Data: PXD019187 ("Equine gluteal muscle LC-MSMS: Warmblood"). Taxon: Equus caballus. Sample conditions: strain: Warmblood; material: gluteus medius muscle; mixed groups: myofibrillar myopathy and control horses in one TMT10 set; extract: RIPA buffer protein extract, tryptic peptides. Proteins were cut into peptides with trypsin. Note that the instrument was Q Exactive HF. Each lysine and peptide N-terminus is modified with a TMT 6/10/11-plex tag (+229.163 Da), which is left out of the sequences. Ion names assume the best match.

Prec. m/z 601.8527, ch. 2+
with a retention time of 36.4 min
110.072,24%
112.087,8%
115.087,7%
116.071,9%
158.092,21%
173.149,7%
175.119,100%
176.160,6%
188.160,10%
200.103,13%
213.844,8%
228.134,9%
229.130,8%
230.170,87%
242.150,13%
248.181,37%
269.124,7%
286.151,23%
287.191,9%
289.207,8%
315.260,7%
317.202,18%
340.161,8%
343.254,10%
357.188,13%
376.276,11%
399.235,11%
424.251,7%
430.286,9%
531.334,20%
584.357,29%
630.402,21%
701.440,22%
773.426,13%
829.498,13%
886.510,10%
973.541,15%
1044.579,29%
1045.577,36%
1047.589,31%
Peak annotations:
- y1+ +R, 175.119
- y7+, 773.426
- y8+ +L, 886.510
- b1+ +S, 317.202
- b2+ +L, 430.286
- b3+ +T, 531.334
- b4+ +V, 630.402
- b5+ +A, 701.440
- b6+ +Q, 829.498
- y1-NH3+, 158.092
- y2-NH3+, 229.130
- y3-NH3+, 357.188
- a1+, 289.207
- immonium R-NH3, 112.087
- intact tag, 230.170
Assignment: SLTVAQQAR [99%]
Mods: only the fixed ones
Elemental formula: C48[13C]4H92N15[15N]O16
Precursor error: -6.1 ppm
Matched intensity: 50%
Bond coverage: 7 of 8
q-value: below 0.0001
Protein match: Myotubularin-related protein 9 (MTMR9, F7CCR9)
Species: Equus caballus